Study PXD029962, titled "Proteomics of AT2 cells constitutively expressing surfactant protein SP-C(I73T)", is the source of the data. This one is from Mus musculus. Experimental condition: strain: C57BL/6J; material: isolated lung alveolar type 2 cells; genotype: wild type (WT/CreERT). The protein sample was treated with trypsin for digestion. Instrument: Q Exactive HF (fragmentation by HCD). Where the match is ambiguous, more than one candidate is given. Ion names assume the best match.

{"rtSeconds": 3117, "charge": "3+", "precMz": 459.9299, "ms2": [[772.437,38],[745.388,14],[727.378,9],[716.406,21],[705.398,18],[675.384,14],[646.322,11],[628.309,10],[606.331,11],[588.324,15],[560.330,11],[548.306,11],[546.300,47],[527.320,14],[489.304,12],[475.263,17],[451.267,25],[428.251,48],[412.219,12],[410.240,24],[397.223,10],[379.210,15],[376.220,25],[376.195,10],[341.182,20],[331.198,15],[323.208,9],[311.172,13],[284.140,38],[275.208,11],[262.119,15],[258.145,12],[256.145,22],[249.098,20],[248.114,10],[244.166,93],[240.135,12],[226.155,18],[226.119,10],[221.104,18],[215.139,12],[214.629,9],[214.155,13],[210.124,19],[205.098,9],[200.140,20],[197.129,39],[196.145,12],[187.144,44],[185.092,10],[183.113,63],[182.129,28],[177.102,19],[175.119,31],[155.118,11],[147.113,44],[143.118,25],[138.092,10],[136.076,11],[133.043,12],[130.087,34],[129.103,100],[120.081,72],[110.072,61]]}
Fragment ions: 147.113 [y1] | 138.092 [y2++] | 376.220 [y3] | 489.304 [y4] | 675.384 [y5] | 772.437 [y6] | 606.331 [b5] | 129.103 [y1-H2O] | 130.087 [y1-NH3] | 258.145 [y2-NH3] | 210.124 [b2-H2O] | 323.208 [b3-H2O] | 451.267 [b4-H2O] | 588.324 [b5-H2O] | 200.140 [a2] | 379.210 [internal-LQH] | 397.223 [internal-PWI] | 110.072 [Imm-H]
Proposed sequence: QVLQHPWITQK
P(correct): 99%
Lower-ranked matches: -
Modifications: none; Molecular formula: C64H100N18O16; Mass error: +8.3 ppm; Share of listed intensity explained: 32%; Backbone bonds with an ion: 6 of 10; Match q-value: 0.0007; Order not shown by the fragments: Q1-H5
Probably mixed in: GFGIAVSGGR [z=2] - 175.119 [y1] | 205.098 [b2] | 262.119 [b3] | 376.195 [y4] | 475.263 [y5] | 546.300 [y6] | 716.406 [y8]